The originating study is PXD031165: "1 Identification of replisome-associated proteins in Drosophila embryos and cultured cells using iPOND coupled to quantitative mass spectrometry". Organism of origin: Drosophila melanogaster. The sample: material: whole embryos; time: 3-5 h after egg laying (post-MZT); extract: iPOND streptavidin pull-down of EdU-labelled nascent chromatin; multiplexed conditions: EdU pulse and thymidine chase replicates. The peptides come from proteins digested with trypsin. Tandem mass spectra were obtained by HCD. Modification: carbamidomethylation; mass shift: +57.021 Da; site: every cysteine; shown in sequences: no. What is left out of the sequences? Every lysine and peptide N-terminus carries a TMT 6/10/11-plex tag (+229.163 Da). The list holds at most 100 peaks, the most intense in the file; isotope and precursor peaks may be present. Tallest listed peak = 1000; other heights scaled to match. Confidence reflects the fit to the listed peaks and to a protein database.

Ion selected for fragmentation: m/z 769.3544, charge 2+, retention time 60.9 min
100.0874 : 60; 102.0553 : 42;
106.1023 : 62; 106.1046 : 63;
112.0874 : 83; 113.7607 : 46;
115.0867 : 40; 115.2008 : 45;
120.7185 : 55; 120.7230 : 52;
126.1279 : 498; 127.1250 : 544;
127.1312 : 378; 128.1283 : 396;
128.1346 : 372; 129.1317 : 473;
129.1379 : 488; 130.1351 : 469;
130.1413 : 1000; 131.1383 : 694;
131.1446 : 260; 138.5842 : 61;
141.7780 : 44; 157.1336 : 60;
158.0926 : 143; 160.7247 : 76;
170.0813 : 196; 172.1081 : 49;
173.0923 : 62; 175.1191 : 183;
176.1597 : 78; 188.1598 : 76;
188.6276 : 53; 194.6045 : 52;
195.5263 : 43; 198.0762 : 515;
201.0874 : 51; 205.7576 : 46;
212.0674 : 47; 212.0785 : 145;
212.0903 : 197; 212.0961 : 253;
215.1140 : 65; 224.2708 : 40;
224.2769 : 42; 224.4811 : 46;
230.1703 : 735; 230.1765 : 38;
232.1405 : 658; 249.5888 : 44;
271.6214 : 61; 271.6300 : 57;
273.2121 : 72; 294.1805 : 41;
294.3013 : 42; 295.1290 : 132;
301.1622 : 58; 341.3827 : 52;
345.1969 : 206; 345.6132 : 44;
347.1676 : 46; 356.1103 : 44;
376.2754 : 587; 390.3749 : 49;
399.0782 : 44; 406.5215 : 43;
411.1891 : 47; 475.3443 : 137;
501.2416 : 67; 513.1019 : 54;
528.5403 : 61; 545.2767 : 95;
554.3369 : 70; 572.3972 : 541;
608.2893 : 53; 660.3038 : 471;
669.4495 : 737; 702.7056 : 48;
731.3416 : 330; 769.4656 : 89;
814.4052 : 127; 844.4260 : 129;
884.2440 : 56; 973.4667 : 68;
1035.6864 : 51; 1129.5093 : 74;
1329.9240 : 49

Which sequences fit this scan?
DAEDALEAM[Oxidation]DGR
Confidence: very strong

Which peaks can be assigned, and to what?
102.0553 → immonium E
112.0874 → immonium R-NH3
126.1279 → reporter
127.1250 → reporter
127.1312 → reporter
128.1283 → reporter
128.1346 → reporter
129.1317 → reporter
129.1379 → reporter
130.1351 → reporter
130.1413 → reporter
131.1383 → reporter
131.1446 → reporter
158.0926 → y1-NH3
175.1191 → y1
215.1140 → y2-NH3
230.1703 → cleaved tag
232.1405 → y2
345.1969 → b1
347.1676 → y3
501.2416 → y5-CH4SO
545.2767 → b3
660.3038 → b4
731.3416 → b5
814.4052 → y8-CH4SO
844.4260 → b6
973.4667 → b7
1129.5093 → y11-CH4SO

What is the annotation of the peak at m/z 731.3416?
The peak at m/z 731.3416 is assigned to b5, which represents the first 5 residues (DAEDA), charge 1+.

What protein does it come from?
MIP01221p (SC35-RB, C1C547), residues 76 to 87; number of other genes with the same peptide: 1.

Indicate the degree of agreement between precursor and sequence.
From the calculated m/z, 769.3537, an error of +0.9 ppm follows.